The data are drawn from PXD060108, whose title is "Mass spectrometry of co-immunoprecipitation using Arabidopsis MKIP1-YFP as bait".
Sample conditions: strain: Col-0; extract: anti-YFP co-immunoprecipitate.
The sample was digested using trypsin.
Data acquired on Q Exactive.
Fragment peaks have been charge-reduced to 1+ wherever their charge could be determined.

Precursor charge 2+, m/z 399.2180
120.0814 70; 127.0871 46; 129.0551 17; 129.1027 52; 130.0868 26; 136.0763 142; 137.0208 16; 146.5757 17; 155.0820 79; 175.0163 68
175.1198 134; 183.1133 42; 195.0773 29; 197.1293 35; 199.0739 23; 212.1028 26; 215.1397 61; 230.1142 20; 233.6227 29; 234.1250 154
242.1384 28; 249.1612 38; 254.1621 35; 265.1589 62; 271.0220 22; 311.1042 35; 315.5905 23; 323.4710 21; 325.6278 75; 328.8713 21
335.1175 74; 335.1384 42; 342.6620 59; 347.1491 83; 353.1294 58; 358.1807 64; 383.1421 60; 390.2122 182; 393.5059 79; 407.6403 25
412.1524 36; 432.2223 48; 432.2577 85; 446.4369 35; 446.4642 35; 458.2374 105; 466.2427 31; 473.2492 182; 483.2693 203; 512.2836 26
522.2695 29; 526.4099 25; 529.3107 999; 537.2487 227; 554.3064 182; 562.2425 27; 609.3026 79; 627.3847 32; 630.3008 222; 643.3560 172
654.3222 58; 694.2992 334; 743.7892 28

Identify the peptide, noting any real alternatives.
GPNPGSIR
Assignment confidence: 0.95

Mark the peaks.
- y5, 529.3107
- p-18^2, 390.2122
- y6, 643.3560
- y1, 175.1198
- y4, 432.2577
- b2, 155.0820
- y5^2, 265.1589
- a2, 127.0871
- y5-17, 512.2836

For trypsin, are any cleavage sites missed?
The peptide contains none.

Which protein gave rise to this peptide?
Subtilisin-like protease SBT4.14 (SBT4.14, Q9LLL8), residues 487 to 494 (shared; other genes: 2).